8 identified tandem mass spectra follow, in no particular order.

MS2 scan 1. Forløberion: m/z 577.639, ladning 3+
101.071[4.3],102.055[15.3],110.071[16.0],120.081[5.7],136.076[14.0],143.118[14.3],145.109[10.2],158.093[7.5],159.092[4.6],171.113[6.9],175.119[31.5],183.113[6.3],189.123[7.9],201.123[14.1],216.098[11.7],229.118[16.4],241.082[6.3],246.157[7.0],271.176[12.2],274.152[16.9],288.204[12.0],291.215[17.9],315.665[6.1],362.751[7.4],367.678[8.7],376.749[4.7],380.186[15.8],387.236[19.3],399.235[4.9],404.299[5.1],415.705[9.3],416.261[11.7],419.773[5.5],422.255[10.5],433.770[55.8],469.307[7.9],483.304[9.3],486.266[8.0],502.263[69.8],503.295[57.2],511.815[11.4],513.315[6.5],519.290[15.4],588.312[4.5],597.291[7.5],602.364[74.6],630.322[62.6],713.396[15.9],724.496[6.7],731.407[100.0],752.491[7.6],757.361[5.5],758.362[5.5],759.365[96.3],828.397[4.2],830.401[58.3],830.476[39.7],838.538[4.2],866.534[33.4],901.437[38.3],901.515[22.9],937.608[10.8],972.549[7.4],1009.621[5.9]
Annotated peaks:
y1 +R	175.119
y2 +L	288.204
y3 +Q	416.261
y4 +S	503.295
y5 +V	602.364
y6 +E	731.407
y7 +V	830.476
y8 +A	901.515
y9 +A	972.549
b1 +[iTRAQ4plex]-E	274.152
b2 +I	387.236
b3 +D	502.263
b4 +Q	630.322
b5 +E	759.365
b6 +A	830.401
b7 +A	901.437
y1-17	158.093
y2-17	271.176
y3-17	399.235
y4-17	486.266
y6-18	713.396
a1	246.157
int AV-28	143.118
int AV	171.113
int ID-28	201.123
int SQ	216.098
int ID	229.118
imm. Q	101.071
imm. E	102.055
cleaved tag	145.109
Best match: [iTRAQ4plex]-EIDQEAAVEVSQLR
P(correct): 99%
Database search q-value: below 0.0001 | Organism: Mus musculus | Neutral mass: 1729.895 Da

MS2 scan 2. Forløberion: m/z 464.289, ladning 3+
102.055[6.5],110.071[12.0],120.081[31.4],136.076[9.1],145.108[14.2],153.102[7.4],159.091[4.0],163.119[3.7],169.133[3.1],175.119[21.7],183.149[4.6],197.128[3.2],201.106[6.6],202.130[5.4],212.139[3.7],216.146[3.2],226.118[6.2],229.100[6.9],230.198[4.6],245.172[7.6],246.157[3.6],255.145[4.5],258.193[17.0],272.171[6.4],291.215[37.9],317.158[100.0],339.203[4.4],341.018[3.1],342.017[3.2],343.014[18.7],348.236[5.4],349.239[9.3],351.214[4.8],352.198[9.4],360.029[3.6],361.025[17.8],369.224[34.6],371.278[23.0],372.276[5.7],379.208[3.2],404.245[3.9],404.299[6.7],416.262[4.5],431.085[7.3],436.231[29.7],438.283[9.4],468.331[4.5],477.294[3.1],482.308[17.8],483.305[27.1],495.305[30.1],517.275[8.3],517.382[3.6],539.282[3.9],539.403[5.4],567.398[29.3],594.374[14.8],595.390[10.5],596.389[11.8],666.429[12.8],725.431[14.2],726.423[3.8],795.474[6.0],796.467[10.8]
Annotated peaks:
y1 +R	175.119
y2 +P	272.171
y3 +P	369.224
y4 +L	482.308
y5 +L	595.390
y6 +A	666.429
y7 +E	795.474
b1 +[iTRAQ4plex]-L	258.193
b3 +PQ	483.305
b4 +L	596.389
b5 +E	725.431
b6 +A	796.467
y2-17	255.145
y3-18	351.214
y3-17	352.198
a1	230.198
int PQL	339.203
int PQLEA	539.282
imm. E	102.055
cleaved tag	145.108
Best match: [iTRAQ4plex]-LPQLEALLPPR
P(correct): 99%
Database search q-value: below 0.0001 | Organism: Mus musculus | Neutral mass: 1389.845 Da

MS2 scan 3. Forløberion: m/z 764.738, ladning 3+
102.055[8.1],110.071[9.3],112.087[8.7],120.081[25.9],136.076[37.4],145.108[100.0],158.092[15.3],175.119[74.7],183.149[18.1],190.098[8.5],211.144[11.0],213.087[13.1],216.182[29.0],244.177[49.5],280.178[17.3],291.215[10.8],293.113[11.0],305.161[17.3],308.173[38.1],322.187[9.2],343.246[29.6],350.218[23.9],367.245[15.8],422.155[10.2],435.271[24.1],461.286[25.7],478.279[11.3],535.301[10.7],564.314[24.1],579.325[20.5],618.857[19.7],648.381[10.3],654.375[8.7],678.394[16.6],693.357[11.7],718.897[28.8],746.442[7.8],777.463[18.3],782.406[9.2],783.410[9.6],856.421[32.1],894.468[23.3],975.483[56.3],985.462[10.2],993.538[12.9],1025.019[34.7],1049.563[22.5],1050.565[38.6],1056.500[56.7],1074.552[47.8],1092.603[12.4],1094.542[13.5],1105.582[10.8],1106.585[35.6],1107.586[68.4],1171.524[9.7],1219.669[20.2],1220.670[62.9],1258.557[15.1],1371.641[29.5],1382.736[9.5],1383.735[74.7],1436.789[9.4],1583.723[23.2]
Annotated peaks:
y1 +R	175.119
y2 +F	322.187
y3 +L	435.271
y4 +E	564.314
y5 +E	693.357
y6 +Y	856.421
y7 +E	985.462
y8 +A	1056.500
y9 +D	1171.524
y10 +S	1258.557
y11 +L	1371.641
y13 +PD	1583.723
y16^2 +PIR	975.483
y17^2 +V	1025.019
b1 +[iTRAQ4plex]-V	244.177
b2 +V	343.246
b7^2	461.286
b10^2 +LSD	618.857
b11^2 +A	654.375
b12 +E	1436.789
b12^2	718.897
y1-17	158.092
y2-17	305.161
b10-17	1219.669
a1	216.182
int PI-28	183.149
int PI	211.144
int PD	213.087
int EY	293.113
int PIR	367.245
int EYE	422.155
int PIRPD	579.325
imm. E	102.055
imm. R-17	112.087
imm. F	120.081
imm. Y	136.076
cleaved tag	145.108
Best match: [iTRAQ4plex]-VVPIRPDLSDAEYEELFR
P(correct): 99%
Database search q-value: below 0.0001 | Organism: Mus musculus | Neutral mass: 2291.192 Da

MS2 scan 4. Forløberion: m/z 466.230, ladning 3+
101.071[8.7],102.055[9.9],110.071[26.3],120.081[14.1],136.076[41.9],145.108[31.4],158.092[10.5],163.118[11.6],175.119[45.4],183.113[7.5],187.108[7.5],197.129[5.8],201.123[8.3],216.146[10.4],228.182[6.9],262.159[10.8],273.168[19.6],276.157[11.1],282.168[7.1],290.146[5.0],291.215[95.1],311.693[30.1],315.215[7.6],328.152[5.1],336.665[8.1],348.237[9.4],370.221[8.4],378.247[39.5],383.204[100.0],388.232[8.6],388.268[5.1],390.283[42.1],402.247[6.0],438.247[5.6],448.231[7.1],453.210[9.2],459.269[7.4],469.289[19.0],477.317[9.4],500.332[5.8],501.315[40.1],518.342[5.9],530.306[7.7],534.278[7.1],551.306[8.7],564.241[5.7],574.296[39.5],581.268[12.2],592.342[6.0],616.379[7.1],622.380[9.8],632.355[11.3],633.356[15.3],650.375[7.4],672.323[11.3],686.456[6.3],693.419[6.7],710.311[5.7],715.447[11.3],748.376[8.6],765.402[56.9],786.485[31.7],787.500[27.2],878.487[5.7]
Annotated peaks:
y1 +R	175.119
y2 +D	290.146
y3 +Y	453.210
y4 +Q	581.268
y5 +E	710.311
b1 +[iTRAQ4plex]-A	216.146
b3 +AT	388.232
b4 +A	459.269
b5 +D	574.296
y1-17	158.092
y4-17	564.241
b3-18	370.221
imm. Q	101.071
imm. E	102.055
imm. Y	136.076
cleaved tag	145.108
Best match: [iTRAQ4plex]-AATADLEQYDR
P(correct): 99%
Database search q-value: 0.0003 | Organism: Mus musculus | Neutral mass: 1395.668 Da

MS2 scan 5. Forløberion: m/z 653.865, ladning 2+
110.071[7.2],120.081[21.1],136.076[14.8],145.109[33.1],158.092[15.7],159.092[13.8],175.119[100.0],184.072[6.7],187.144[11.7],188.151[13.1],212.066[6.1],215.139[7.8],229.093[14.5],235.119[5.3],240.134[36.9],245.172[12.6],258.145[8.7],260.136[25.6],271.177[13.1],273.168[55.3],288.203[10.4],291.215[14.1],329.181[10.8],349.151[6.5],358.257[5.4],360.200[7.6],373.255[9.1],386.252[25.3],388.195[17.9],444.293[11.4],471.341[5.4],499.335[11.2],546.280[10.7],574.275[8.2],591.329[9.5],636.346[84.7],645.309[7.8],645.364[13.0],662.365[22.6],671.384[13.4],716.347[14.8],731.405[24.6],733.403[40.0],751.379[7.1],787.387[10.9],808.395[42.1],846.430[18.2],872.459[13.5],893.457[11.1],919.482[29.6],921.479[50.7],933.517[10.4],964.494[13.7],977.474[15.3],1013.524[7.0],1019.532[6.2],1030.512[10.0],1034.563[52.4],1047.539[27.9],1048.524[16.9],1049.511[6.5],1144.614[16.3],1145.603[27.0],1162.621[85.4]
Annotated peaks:
y1 +R	175.119
y2 +L	288.203
y5 +SNF	636.346
y6 +D	751.379
y7 +G	808.395
y8 +L	921.479
y9 +L	1034.563
b1 +[iTRAQ4plex]-Q	273.168
b2 +L	386.252
b3 +L	499.335
b5 +GD	671.384
b7 +SN	872.459
b8 +F	1019.532
y1-17	158.092
y2-17	271.177
a1	245.172
a2	358.257
a3	471.341
int SNF	349.151
imm. F	120.081
cleaved tag	145.109
Best match: [iTRAQ4plex]-QLLGDSNFLR
P(correct): 99%
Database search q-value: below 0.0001 | Organism: Mus musculus | Neutral mass: 1305.715 Da

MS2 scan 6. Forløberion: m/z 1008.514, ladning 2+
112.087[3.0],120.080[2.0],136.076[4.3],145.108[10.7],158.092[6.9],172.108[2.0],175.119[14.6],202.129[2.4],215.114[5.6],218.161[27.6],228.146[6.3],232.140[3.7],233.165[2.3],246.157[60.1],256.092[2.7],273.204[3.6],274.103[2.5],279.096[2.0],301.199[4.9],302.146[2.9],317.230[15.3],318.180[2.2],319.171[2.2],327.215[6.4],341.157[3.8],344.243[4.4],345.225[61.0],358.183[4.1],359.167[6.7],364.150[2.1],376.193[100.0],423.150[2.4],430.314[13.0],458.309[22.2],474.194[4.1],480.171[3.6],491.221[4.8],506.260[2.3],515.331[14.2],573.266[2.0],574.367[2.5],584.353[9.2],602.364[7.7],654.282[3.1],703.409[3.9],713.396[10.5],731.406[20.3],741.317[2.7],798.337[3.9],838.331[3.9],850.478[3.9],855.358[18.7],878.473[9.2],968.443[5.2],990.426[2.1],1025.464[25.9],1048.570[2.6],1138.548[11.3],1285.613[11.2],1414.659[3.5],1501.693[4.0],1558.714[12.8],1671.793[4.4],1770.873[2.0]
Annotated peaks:
y1 +R	175.119
y2 +G	232.140
y3 +S	319.171
y4 +G	376.193
y5 +D	491.221
y6 +Y	654.282
y7 +S	741.317
y8 +G	798.337
y9 +G	855.358
y10 +I	968.443
y11 +G	1025.464
y12 +I	1138.548
y13 +F	1285.613
y14 +E	1414.659
y15 +S	1501.693
y16 +G	1558.714
y17 +I	1671.793
y18 +V	1770.873
b1 +[iTRAQ4plex]-T	246.157
b2 +V	345.225
b3 +I	458.309
b4 +G	515.331
b5 +S	602.364
b6 +E	731.406
b7 +F	878.473
b9 +IG	1048.570
y1-17	158.092
y2-17	215.114
y3-17	302.146
y4-18	358.183
y4-17	359.167
y5-17	474.194
y9-17	838.331
b2-18	327.215
b5-18	584.353
b6-18	713.396
a1	218.161
a2	317.230
a3	430.314
a5	574.367
a6	703.409
a7	850.478
int GSE-18	256.092
int GSE	274.103
int YD	279.096
int FIG	318.180
int SEF	364.150
int GSYD	423.150
imm. R-17	112.087
imm. F	120.080
imm. Y	136.076
cleaved tag	145.108
Best match: [iTRAQ4plex]-TVIGSEFIGIGGSYDGSGR
P(correct): 99%
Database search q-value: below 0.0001 | Organism: Mus musculus | Neutral mass: 2015.013 Da

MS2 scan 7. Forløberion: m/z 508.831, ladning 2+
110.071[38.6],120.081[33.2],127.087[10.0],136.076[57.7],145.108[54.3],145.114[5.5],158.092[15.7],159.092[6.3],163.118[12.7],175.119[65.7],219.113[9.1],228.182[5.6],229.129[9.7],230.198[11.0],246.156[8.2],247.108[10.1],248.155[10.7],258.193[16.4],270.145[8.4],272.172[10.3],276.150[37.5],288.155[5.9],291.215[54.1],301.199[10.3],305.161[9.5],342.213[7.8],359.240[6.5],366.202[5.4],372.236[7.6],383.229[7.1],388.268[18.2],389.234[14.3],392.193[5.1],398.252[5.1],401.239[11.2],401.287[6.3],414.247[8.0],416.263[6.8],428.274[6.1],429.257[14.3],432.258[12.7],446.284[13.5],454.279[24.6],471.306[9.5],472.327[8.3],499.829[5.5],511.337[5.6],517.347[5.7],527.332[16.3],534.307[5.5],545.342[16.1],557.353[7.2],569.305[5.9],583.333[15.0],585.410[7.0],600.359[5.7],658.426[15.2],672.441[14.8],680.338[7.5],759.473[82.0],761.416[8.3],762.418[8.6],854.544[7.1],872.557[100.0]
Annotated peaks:
y1 +R	175.119
y2 +A	246.156
y3 +L	359.240
y4 +I	472.327
y5 +I	585.410
y6 +S	672.441
y7 +S	759.473
b1 +[iTRAQ4plex]-L	258.193
b3 +SS	432.258
b4 +I	545.342
b5 +I	658.426
y1-17	158.092
y2-17	229.129
y3-17	342.213
b3-18	414.247
b4-18	527.332
a1	230.198
a4	517.347
precursor-18^2	499.829
int SSI-18	270.145
int SSI	288.155
int SSII	401.239
cleaved tag	145.108
Best match: [iTRAQ4plex]-LSSIILAR
P(correct): 99%
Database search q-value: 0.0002 | Organism: Mus musculus | Neutral mass: 1015.647 Da

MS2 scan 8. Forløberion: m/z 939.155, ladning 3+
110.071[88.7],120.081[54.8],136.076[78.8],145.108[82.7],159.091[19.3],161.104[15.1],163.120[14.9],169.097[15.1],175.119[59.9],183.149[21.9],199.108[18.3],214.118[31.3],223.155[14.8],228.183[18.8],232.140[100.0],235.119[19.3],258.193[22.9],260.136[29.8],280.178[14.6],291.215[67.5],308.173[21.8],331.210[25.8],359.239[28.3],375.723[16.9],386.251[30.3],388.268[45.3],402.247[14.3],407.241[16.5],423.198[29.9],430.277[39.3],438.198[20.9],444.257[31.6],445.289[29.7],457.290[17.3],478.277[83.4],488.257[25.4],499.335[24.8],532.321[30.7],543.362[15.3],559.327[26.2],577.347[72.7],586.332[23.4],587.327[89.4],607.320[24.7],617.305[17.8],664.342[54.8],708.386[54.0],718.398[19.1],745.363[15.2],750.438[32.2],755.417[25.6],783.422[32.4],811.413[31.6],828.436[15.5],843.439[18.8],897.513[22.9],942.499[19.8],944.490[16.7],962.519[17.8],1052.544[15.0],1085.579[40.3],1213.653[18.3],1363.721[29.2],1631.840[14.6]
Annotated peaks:
y1 +R	175.119
y2 +G	232.140
y10	1052.544
y13 +PLT	1363.721
b1 +[iTRAQ4plex]-Y	308.173
b2 +V	407.241
b3 +A	478.277
b4 +V	577.347
b5 +M	708.386
a1	280.178
int HIGD	423.198
int PPHIGD	617.305
imm. H	110.071
imm. Y	136.076
cleaved tag	145.108
Best match: [iTRAQ4plex]-YVAVMPPHIGDQPLTGAYTVTLDGR
P(correct): 90%
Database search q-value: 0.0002 | Organism: Mus musculus | Neutral mass: 2814.443 Da

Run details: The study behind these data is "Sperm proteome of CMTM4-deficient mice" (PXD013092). Sample source (organism): Mus musculus. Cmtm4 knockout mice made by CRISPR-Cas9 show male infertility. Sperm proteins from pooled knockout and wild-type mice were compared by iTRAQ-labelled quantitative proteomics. Conditions of this sample: material: sperm; itraq mix: Cmtm4 knockout and wild type. Digested with trypsin. What were the spectra measured on? Q Exactive.